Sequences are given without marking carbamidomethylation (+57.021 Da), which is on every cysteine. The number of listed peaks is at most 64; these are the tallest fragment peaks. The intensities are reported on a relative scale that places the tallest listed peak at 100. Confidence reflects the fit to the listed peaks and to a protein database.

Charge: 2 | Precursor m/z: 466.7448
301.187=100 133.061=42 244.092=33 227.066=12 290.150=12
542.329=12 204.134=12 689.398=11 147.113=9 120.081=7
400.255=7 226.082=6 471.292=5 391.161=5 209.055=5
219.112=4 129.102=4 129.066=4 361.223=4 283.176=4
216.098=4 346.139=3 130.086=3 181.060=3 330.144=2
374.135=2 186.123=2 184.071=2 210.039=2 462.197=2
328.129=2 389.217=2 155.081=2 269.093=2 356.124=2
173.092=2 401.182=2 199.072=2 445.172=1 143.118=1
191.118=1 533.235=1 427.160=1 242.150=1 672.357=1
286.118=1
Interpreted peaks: [(120.081, "imm. F"), (129.102, "y1-H2O+"), (130.086, "y1-NH3+"), (147.113, "y1+"), (155.081, "internal PG"), (186.123, "y2-H2O+"), (191.118, "internal FA-CO"), (204.134, "y2+"), (216.098, "a2+"), (219.112, "internal FA"), (226.082, "b2-H2O+"), (227.066, "b2-NH3+"), (242.150, "internal AAV"), (244.092, "b2+"), (283.176, "y3-H2O+"), (290.150, "internal FAA"), (301.187, "y3+"), (374.135, "b3-NH3+"), (389.217, "internal FAAV"), (391.161, "b3+"), (400.255, "y4+"), (445.172, "b4-NH3+"), (462.197, "b4+"), (471.292, "y5+"), (533.235, "b5+"), (542.329, "y6+"), (689.398, "y7+")]
Suggested sequence: DQFAAVPGK
Estimated confidence: 0.99
Close rivals: none
Mods: none | Chemical formula: C42H65N11O13 | Theoretical neutral mass: 931.4763 Da | Mass error: -1.4 ppm | Share of listed intensity explained: 76% | Bond coverage: 7 of 8 | Neutral mass: 931.475 Da | Order not fixed by the main ion series: D1-Q2

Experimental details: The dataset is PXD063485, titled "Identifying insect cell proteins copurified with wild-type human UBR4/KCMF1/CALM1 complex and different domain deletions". The sample comes from Trichoplusia ni. Experimental condition: strain: High Five cells; material: purified recombinant human UBR4/KCMF1/CALM1 complex with copurified insect proteins; extract: HisTrap affinity and size-exclusion purification. Enzymatic digestion was performed using trypsin. The mass spectrometer used was Orbitrap Exploris 480, with HCD as the fragmentation method.